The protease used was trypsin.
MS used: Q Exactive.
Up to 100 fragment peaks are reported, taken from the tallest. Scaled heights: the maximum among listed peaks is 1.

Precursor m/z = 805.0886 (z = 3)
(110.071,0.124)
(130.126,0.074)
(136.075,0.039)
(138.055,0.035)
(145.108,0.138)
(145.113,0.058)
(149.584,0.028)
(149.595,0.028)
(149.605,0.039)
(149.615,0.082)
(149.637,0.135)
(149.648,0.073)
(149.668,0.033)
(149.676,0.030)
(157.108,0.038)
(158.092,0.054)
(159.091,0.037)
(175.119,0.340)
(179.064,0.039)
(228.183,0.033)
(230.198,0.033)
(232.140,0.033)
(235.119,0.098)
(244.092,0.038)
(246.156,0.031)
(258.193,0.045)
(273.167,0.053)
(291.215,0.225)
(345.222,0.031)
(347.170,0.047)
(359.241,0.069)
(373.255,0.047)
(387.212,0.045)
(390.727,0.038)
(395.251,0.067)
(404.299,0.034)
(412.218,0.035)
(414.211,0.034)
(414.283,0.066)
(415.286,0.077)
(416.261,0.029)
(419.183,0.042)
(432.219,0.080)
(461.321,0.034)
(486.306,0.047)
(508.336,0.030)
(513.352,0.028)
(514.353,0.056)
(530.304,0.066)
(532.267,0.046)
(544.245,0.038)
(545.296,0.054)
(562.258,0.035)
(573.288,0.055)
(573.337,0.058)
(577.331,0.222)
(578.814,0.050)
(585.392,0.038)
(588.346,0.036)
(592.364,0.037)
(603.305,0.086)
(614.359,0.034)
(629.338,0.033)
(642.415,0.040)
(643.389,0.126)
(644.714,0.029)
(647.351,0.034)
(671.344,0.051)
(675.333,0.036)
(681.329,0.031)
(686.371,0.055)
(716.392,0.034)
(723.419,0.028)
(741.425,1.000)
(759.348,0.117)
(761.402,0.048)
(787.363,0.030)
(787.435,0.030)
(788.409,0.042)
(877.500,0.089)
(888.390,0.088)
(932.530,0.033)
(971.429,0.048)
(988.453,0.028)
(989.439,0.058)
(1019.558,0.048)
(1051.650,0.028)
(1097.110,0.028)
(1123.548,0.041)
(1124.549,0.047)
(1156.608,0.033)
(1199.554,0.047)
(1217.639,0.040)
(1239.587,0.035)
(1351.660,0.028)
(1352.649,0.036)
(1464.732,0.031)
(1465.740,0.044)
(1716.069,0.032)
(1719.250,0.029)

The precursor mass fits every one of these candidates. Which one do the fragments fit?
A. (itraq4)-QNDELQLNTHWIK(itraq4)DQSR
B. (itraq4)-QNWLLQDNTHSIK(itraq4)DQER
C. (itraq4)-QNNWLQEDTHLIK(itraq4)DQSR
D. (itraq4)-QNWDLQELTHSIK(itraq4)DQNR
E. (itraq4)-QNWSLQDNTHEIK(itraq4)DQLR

Best fit: B
b and y ions matched to peaks: 3 for A, 10 for B, 3 for C, 4 for D and 5 for E.

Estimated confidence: 99%
Identified fragments:
110.071 Imm-H
145.108 tag ion
157.108 y1-H2O
158.092 y1-NH3
159.091 Imm-W
175.119 y1
273.167 b1
387.212 b2
414.211 y3-H2O
432.219 y3
545.296 a3
573.288 b3
578.814 y8++
629.338 y9++
686.371 b4
932.530 y6
1019.558 y7